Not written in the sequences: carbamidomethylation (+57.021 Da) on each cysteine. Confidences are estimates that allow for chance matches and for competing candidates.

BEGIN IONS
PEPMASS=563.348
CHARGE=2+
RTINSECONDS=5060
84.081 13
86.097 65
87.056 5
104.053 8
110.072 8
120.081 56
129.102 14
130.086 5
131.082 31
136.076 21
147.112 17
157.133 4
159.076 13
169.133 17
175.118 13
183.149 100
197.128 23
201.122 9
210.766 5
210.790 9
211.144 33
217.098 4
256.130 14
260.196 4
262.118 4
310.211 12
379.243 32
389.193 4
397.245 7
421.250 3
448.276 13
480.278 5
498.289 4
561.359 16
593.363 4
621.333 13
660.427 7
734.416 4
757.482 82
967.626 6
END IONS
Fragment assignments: y1 (147.112) | y2 (260.196) | y4 (448.276) | y5 (561.359) | y6 (660.427) | y7 (757.482) | y7^2+ (379.243) | b2 (159.076) | b3 (256.130) | y1-H2O (129.102) | y1-NH3 (130.086) | a2 (131.082) | int PV-CO (169.133) | int PL-CO (183.149) | int PV (197.128) | int IS (201.122) | int PL (211.144) | int LPV (310.211) | int PVIS (397.245) | int PVIST (498.289) | immonium K-NH3 (84.081) | immonium L/I (86.097)
Candidate: SAPLPVISTLK [99%]
Formula: C52H92N12O15
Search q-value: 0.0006
Observed mass: 1124.681 Da
Residues whose order the peaks leave open: S1-A2, S8-T9

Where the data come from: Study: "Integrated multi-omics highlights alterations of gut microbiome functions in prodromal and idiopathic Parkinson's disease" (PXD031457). Multi-omics study (metagenomics, metatranscriptomics, metabolomics and metaproteomics) of fecal microbiomes from people with Parkinson's disease, people with idiopathic REM sleep behaviour disorder (a prodrome of Parkinson's disease) and healthy controls. These runs are label-free metaproteomics of stool samples, aimed at functional differences of the gut microbiome between the groups. Fecal proteins reduced (DTT), alkylated (iodoacetamide), SP3 bead clean-up, trypsin digestion, two peptide elution fractions; nanoLC on Acclaim PepMap C18 coupled via TriVersa NanoMate to Q Exactive HF, full MS 350-1550 m/z at 120,000 resolution, label-free. Conditions of this sample: organism: human gut metagenome; material: feces. Peptides were generated by digestion with trypsin. Tandem mass spectra were obtained on Q Exactive HF.